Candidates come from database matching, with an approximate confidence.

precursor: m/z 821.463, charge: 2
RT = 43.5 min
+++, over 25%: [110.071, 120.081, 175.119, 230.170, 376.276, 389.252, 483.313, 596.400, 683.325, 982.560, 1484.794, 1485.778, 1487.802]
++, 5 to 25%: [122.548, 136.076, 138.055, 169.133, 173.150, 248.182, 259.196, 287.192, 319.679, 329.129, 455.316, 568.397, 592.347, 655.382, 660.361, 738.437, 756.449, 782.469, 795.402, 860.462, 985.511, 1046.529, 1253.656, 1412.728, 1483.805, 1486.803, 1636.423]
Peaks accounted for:
y1+	175.119
tag ion	230.170
a1+	259.196
b1+	287.192
y3+	389.252
a3+	455.316
b3+	483.313
b4+	596.400
y6+	660.361
b5+	782.469
y8+	860.462
b7+	982.560
y9+	1046.529
b10+	1253.656
What it could be:
- (tmt)-GPVIWAEVGDTIR - confident
Theoretical neutral mass: 1640.9089 Da
Matched intensity: 42%
Protein: Ceruloplasmin (CP, P00450)
Residues: 450-462
Species: Homo sapiens
Neutral mass: 1640.911 Da
Cleavage: one end was not made by the enzyme
Order not fixed by the main ion series: P2-V3, A6-E7, V8-D10, T11-I12

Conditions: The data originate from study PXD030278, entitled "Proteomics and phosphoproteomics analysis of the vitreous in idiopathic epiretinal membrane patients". Organism(s): Homo sapiens. The study characterizes the vitreous proteome and phosphoproteome of patients with idiopathic epiretinal membrane, compared with patients with idiopathic macular hole as controls, to find fibrosis-related biomarkers and therapeutic targets. Samples were TMT-labelled and pooled, with parallel reaction monitoring used for verification. Vitreous lysed with protease and phosphatase inhibitors, acetone-precipitated, trypsin-digested, TMT-labelled, high-pH RP fractionated into 9 fractions, IMAC phosphopeptide enrichment; nanoLC-MS/MS on Orbitrap Exploris 480 with FAIMS, DDA HCD. The sample: material: vitreous humor. Proteins were digested with trypsin. Spectra were acquired by HCD fragmentation; the instrument was Orbitrap Exploris 480.